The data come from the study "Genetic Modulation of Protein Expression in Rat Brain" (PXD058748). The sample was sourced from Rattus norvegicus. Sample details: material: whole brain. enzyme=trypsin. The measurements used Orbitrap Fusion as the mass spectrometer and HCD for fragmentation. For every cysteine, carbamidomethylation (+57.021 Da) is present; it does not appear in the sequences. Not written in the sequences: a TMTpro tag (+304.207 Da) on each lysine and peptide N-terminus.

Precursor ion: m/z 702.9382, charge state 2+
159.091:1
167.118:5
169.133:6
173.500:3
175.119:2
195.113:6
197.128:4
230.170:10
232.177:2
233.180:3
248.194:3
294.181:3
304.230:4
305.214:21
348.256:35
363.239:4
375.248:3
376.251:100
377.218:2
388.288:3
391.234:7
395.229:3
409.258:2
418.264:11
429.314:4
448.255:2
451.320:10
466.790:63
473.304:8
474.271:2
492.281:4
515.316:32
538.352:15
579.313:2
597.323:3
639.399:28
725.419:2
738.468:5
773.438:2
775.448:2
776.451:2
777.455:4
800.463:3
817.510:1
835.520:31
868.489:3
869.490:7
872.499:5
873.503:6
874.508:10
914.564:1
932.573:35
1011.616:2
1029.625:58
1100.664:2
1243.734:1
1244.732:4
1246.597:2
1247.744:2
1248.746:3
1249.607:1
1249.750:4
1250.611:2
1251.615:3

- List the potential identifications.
  1. APPPVTSK (prob. 99%)

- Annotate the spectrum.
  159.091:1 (?)
167.118:5 (int PP-CO)
169.133:6 (int PV-CO)
173.500:3 (?)
175.119:2 (?)
195.113:6 (int PP)
197.128:4 (int PV)
230.170:10 (?)
232.177:2 (?)
233.180:3 (?)
248.194:3 (?)
294.181:3 (int PPV)
304.230:4 (?)
305.214:21 (intact tag)
348.256:35 (a1)
363.239:4 (?)
375.248:3 (?)
376.251:100 (b1)
377.218:2 (?)
388.288:3 (?)
391.234:7 (int PPPV)
395.229:3 (int PPVT)
409.258:2 (y5-H2O 2+)
418.264:11 (y5 2+)
429.314:4 (?)
448.255:2 (?)
451.320:10 (y1)
466.790:63 (y6 2+)
473.304:8 (b2)
474.271:2 (?)
492.281:4 (int PPPVT)
515.316:32 (y7 2+)
538.352:15 (y2)
579.313:2 (int PPPVTS)
597.323:3 (?)
639.399:28 (y3)
725.419:2 (?)
738.468:5 (y4)
773.438:2 (?)
775.448:2 (?)
776.451:2 (?)
777.455:4 (?)
800.463:3 (?)
817.510:1 (y5-H2O)
835.520:31 (y5)
868.489:3 (?)
869.490:7 (?)
872.499:5 (?)
873.503:6 (?)
874.508:10 (?)
914.564:1 (y6-H2O)
932.573:35 (y6)
1011.616:2 (y7-H2O)
1029.625:58 (y7)
1100.664:2 (?)
1243.734:1 (?)
1244.732:4 (?)
1246.597:2 (?)
1247.744:2 (?)
1248.746:3 (?)
1249.607:1 (?)
1249.750:4 (?)
1250.611:2 (?)
1251.615:3 (?)

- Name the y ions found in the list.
  y1, y2, y3, y4, y5, y6 and y7.